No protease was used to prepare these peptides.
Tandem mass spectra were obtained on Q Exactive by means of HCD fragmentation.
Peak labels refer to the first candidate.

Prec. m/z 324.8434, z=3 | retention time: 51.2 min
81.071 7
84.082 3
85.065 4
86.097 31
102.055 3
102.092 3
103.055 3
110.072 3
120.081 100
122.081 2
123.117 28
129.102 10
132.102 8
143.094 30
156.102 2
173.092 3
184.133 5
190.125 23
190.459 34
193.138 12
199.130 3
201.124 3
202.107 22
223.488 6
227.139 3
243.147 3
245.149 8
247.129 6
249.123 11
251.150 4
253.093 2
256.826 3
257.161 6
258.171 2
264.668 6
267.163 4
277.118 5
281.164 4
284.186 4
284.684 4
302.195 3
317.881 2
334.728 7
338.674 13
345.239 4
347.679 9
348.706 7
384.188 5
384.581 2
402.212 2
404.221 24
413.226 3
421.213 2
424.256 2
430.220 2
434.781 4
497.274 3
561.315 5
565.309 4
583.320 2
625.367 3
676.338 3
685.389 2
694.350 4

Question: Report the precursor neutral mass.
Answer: From (m/z − 1.00728) × 3 we get 971.508 Da.

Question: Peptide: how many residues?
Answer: 8 residues.

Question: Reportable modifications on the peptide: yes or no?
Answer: No modifications to list.

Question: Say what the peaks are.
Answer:
132.102,y1 +L
247.129,y2 +D
384.188,y3 +H
497.274,y4 +I
625.367,y5 +K
348.706,y6(2+) +A
413.226,y7(2+) +E
277.118,b2 +FE
421.213,b7(2+)
404.221,y7-H2O(2+)
249.123,a2
84.082,Imm-K-NH3
86.097,Imm-L/I
102.055,Imm-E
110.072,Imm-H
120.081,Imm-F

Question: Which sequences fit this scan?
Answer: FEAKIHDL
Chance of being right: 99%

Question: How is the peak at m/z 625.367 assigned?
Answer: m/z 625.367, ion y5, the last 5 residues (KIHDL), charge 1+.

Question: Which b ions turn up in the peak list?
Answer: b2 and b7.

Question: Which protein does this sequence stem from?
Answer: Disks large homolog 2 (DLG2, Q15700), residues 508 to 515 (shared; other genes: 2).

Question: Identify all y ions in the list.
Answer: y1, y2, y3, y4, y5, y6 and y7.